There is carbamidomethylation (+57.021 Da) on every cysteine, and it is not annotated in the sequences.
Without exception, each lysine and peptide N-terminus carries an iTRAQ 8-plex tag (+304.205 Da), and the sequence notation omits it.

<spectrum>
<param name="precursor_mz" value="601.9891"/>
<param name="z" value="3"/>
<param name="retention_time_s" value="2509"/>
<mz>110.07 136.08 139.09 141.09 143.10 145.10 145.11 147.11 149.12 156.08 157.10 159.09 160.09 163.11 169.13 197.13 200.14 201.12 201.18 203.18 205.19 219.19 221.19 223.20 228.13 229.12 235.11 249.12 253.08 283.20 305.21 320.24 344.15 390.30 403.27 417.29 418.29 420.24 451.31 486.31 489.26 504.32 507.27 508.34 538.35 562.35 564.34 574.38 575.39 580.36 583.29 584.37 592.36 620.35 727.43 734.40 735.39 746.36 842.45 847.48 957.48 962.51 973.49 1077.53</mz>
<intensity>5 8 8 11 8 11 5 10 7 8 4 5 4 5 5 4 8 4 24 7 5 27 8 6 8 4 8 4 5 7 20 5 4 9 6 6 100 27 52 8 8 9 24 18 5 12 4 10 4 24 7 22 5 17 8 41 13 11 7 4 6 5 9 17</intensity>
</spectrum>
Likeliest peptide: DSLNLDDFEK
Confidence in the match: 0.99
Mods: only the fixed ones; Chemical formula: C65[13C]14H126N18[15N]2O27; Monoisotopic mass: 1802.9512 Da; Mass error: -3.2 ppm; Share of listed intensity explained: 34%; Taxon: Penaeus vannamei; Order not shown by the fragments: none
Annotation: 451.31 = y1 | 580.36 = y2 | 727.43 = y3 | 842.45 = y4 | 957.48 = y5 | 420.24 = b1 | 507.27 = b2 | 620.35 = b3 | 734.40 = b4 | 847.48 = b5 | 962.51 = b6 | 1077.53 = b7 | 562.35 = y2-18 | 489.26 = b2-18 | 592.36 = a3

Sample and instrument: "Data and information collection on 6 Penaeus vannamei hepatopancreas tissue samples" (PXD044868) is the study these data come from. This one is from Penaeus vannamei. The peptides come from proteins digested with trypsin. Note that the instrument was Q Exactive HF.